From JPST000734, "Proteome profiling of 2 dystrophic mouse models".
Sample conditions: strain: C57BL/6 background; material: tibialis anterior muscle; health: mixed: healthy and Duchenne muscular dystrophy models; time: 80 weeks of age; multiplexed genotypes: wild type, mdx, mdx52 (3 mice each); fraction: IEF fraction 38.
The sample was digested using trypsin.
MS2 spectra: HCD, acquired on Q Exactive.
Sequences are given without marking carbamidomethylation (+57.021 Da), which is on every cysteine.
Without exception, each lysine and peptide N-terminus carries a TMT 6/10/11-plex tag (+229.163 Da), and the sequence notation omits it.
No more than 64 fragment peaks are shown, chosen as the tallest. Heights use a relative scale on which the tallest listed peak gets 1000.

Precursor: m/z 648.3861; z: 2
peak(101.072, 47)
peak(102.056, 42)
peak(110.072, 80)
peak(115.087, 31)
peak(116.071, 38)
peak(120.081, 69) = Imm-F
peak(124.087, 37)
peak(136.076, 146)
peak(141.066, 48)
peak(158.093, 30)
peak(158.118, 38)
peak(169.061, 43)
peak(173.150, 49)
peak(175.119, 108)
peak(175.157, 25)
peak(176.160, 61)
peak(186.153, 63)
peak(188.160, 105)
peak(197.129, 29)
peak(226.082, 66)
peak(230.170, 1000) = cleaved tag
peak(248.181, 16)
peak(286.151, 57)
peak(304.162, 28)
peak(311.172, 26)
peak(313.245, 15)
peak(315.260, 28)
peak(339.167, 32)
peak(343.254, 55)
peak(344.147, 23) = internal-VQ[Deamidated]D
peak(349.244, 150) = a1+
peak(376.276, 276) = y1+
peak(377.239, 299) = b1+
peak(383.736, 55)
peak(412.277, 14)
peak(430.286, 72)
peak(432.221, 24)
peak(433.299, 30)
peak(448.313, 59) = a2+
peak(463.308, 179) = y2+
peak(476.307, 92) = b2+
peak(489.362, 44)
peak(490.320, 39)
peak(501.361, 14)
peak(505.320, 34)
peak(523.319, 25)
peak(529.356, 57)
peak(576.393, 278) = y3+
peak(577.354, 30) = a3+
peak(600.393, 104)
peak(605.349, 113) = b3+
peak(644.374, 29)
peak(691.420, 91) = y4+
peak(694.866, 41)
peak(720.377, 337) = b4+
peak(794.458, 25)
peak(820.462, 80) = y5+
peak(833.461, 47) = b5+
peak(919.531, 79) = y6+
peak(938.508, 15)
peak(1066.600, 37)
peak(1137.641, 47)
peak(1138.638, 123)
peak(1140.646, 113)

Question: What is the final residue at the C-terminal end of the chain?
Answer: Lysine, symbol K.

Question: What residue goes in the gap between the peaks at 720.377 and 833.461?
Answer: The match is leucine or isoleucine (L/I): gap 113.084, residue mass 113.084.

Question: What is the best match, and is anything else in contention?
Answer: FVQ[Deamidated]DLSK
Confidence in the match: very high, 99%

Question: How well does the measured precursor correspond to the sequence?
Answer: Expected m/z 648.3842; deviation +2.9 ppm.